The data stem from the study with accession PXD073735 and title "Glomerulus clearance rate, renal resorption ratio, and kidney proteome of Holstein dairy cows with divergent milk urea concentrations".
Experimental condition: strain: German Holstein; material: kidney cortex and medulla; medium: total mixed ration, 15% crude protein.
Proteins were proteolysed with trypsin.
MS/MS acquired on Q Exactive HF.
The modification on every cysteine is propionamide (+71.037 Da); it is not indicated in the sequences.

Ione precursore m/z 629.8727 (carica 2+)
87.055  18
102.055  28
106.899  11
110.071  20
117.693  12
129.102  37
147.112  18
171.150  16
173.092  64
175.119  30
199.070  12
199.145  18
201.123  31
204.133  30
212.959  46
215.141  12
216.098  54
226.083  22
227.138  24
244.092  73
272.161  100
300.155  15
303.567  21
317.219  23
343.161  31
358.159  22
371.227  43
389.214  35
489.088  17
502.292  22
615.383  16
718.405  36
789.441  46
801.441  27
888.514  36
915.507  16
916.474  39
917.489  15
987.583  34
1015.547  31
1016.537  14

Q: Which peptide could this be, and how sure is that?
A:
* TAVVVASSGAVLGK	0.99

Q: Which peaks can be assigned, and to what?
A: 129.102 y1-18; 147.112 y1; 173.092 b2; 204.133 y2; 216.098 internal SGA; 272.161 b3; 317.219 y3; 371.227 b4; 718.405 y8; 789.441 y9; 888.514 y10; 987.583 y11

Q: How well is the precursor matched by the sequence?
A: Against the calculated m/z of 629.8719, the error is +1.3 ppm.

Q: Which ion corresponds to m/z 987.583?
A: It is y11 at m/z 987.583: the last 11 residues (VVASSGAVLGK), charge 1+.

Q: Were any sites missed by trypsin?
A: Missed cleavages: none.